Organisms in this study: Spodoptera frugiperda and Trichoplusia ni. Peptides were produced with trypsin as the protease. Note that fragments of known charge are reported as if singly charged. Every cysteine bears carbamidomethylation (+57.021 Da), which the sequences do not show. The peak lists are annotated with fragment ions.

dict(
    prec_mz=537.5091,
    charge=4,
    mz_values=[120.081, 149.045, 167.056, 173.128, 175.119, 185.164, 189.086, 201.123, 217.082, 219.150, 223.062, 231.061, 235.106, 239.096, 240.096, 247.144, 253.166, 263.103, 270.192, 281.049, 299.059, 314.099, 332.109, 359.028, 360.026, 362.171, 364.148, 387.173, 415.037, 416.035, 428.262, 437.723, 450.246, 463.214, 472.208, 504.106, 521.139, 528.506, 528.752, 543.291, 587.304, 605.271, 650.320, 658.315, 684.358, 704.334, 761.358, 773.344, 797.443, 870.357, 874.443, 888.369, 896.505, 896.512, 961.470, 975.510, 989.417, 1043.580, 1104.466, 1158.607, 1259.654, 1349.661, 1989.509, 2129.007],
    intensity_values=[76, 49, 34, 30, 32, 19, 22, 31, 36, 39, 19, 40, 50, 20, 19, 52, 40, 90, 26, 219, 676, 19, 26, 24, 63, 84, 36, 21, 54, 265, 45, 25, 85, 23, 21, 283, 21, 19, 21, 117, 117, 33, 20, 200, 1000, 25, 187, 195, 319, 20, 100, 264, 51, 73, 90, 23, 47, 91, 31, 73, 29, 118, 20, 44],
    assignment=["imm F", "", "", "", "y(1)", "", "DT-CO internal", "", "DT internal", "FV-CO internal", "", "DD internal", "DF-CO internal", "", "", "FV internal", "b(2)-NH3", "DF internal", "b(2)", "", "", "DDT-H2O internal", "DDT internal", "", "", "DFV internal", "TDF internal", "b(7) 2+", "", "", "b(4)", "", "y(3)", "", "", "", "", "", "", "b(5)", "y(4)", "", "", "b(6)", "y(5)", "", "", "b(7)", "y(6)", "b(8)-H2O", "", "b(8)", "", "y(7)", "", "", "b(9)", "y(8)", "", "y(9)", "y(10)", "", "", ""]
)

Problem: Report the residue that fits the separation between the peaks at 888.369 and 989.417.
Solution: A gap of 101.048 fits threonine (T), residue mass 101.048.

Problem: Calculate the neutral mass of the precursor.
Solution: The expression (m/z − 1.00728) × 4 evaluates to 2146.007 Da.

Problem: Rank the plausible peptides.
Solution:
1. LRSADDDDTDFVLPHFQR (very strong)

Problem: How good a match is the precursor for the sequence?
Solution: Taking 537.5093 as the calculated m/z, the error equals -0.3 ppm.

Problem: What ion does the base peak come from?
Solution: The signal at m/z 684.358 corresponds to y(5), namely the last 5 residues (PHFQR), charge 1+.

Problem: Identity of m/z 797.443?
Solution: Ion y(6) is the peak at m/z 797.443: the last 6 residues (LPHFQR), charge 1+.

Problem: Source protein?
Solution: AMP deaminase (LOC113504794, A0A7E5WQX0, Trichoplusia ni), residues 111 to 128; the same sequence is also encoded elsewhere (other genes: 1).